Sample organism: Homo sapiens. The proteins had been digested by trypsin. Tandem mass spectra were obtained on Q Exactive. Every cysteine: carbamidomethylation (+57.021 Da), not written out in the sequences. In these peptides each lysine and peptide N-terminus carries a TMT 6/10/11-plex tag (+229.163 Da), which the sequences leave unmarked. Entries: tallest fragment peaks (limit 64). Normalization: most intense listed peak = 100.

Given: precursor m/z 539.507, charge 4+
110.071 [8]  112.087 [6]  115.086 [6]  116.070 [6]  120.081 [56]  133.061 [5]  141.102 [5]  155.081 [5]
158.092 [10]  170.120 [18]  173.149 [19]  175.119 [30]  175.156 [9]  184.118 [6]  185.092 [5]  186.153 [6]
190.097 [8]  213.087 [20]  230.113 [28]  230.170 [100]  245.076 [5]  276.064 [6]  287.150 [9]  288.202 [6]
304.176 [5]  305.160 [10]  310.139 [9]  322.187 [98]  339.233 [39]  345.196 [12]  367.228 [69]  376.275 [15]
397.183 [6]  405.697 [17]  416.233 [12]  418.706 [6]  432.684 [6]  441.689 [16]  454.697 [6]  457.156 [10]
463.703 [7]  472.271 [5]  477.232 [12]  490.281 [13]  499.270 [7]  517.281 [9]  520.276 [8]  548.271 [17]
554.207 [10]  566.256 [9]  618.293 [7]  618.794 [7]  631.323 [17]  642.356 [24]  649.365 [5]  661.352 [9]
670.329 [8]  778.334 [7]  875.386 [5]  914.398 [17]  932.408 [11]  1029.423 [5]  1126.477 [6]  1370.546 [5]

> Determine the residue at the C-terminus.
Arginine (R).

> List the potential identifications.
HPPDEDFRGPPDEDFR
Posterior probability: 99%

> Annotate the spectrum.
ion	m/z
imm. H	110.07
imm. R-17	112.09
imm. F	120.08
internal GP	155.08
y1-17	158.09
y1	175.12
b1^2+	184.12
internal PD-28	185.09
internal PD	213.09
intact tag	230.17
internal DE	245.08
y2-18	304.18
y2-17	305.16
internal PPD	310.14
y2	322.19
a1	339.23
b1	367.23
internal PDED	457.16
internal PPDED	554.21
y4	566.26
y10^2+	618.29
y10^2+ 13C	618.79
y6	778.33
y7	875.39
y8-18	914.40
y8	932.41

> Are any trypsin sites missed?
1, after R8.